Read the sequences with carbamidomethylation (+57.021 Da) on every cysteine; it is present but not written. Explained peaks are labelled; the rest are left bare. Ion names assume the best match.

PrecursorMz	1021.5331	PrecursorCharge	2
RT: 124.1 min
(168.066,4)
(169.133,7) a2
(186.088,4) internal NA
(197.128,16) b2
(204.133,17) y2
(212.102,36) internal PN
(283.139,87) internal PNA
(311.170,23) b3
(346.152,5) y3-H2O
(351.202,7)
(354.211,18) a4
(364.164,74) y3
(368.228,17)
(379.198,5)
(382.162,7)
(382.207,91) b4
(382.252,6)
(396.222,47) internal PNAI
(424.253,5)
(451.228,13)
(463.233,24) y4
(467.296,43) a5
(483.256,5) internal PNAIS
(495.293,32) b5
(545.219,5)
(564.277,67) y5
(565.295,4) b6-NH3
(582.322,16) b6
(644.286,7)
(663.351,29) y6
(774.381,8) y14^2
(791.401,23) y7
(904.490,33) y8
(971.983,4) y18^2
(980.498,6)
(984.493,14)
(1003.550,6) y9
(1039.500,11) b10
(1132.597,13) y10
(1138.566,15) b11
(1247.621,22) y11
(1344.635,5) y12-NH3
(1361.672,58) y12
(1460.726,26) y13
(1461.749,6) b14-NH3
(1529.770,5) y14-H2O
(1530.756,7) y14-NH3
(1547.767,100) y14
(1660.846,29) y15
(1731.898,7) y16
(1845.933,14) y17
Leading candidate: VPNAISVNDEVLQVTVCGK (confidence 0.99)
Mods: only the fixed ones | Mass error: +0.1 ppm | Explained intensity: 92% | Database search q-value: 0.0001 | Observed mass: 2041.052 Da | Residues whose order the peaks leave open: G18-K19

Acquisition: Protein cleavage by trypsin. Mass spectrometer: Q Exactive Plus.